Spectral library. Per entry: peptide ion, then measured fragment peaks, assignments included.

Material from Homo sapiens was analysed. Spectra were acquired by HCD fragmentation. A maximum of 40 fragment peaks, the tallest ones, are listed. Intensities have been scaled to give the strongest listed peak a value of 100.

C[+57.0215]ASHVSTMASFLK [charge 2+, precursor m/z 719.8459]
* 101.071,33
* 109.076,59
* 110.072,87 = H immonium
* 120.081,98 = F immonium
* 129.102,87 = y1-H2O
* 130.086,38 = y1-NH3
* 136.076,38
* 143.118,31
* 147.113,79 = y1
* 171.113,33
* 186.088,23
* 204.080,32 = a2
* 260.197,41 = y2
* 300.155,27
* 306.146,29 = internal ASF
* 333.190,36
* 371.156,23
* 407.265,23 = y3
* 456.166,47 = b4
* 507.711,22 = b10-H2O²⁺
* 527.242,23 = a5
* 555.233,36 = b5
* 595.319,26
* 608.249,22
* 612.416,29
* 621.314,22
* 640.419,52
* 711.334,27 = p-NH3²⁺
* 714.349,24
* 768.272,49
* 797.420,29 = y7
* 867.337,26
* 884.453,100 = y8
* 945.388,35 = b9
* 983.522,67 = y9
* 1010.553,34
* 1014.409,31 = b10-H2O
* 1032.420,24 = b10
* 1161.480,22 = b11-H2O
* 1207.605,21 = y11
Conf.: firm, 99%

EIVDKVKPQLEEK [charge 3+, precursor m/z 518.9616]
* 101.071,12 = Q immonium
* 102.055,17 = a1
* 104.053,9
* 110.071,17
* 120.080,41
* 129.065,15
* 129.102,100 = y1-H2O
* 130.049,7
* 130.086,16 = y1-NH3
* 133.060,7
* 136.075,76
* 137.116,38
* 147.112,16 = y1
* 165.054,8
* 167.055,12
* 182.080,14
* 197.127,24
* 201.122,11
* 215.138,63 = a2
* 219.149,16
* 226.117,17
* 240.133,13
* 243.132,14 = b2
* 244.128,10
* 258.107,13
* 258.143,16 = y2-H2O
* 276.156,8 = y2
* 299.060,34
* 343.196,9 = internal VDK
* 372.197,8 = y6²⁺
* 415.035,7
* 438.250,8 = y11³⁺
* 512.957,17 = p-H2O³⁺
* 549.825,11 = y9²⁺
* 607.340,12 = y10²⁺
* 607.841,15 = y10²⁺ M+1
* 648.366,7 = y11-NH3²⁺
* 656.873,16 = y11²⁺
* 743.390,27 = y6
* 871.490,10 = y7
Conf.: firm, 99%